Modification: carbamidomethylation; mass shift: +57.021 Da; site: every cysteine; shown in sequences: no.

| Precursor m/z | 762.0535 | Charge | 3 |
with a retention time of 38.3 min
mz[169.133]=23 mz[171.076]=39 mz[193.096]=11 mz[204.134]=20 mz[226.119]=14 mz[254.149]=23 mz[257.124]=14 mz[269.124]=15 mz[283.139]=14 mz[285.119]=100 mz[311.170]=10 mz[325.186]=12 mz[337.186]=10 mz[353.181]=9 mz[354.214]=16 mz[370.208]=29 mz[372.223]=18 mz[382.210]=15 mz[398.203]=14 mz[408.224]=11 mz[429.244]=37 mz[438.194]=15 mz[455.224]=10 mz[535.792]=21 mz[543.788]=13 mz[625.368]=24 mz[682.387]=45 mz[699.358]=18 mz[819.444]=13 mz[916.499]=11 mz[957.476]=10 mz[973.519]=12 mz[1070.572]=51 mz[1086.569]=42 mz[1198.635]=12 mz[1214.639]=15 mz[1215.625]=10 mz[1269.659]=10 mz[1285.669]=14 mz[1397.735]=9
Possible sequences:
* GYP[Oxidation]GNIGP[Oxidation]VGAAGAPGPHGPVGPAGK	25%
* GYP[Oxidation]GNIGPVGAAGAP[Oxidation]GPHGPVGPAGK	10%
Positional isomers that this scan does not fully resolve.
Measured neutral mass: 2283.139 Da
Peak labels under the best match:
193.10 a2
204.13 y2
226.12 internal GAP
254.15 internal GPV
257.12 internal GAAG
283.14 internal GAPG
285.12 internal P[Oxidation]GN
311.17 internal GPVG
325.19 internal VGPA
354.21 y4-H2O
372.22 y4
398.20 internal P[Oxidation]GNI
429.24 y5
455.22 internal P[Oxidation]GNIG
535.79 y12^2
625.37 y7
682.39 y8
819.44 y9
916.50 y10
973.52 y11
1070.57 y12
1198.64 y14
1269.66 y15
1397.74 y17

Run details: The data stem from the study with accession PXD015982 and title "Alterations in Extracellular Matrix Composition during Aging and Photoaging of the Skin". The analysed material came from Homo sapiens. The study examines how intrinsic aging and photoaging change the proteomic composition of the human dermal extracellular matrix. Skin from six donors in two groups (likely young and aged) was sampled at the hip, the inner arm (sun-protected) and the forearm (sun-exposed). Each sample was split into sequential cellular, soluble ECM and insoluble ECM fractions, which were analysed separately. Conditions of this sample: material: skin, hip; extract: insoluble ECM fraction (CNBr digest). The enzyme used for digestion was trypsin. For these measurements the instrument was LTQ Orbitrap Velos and fragmentation was done by HCD.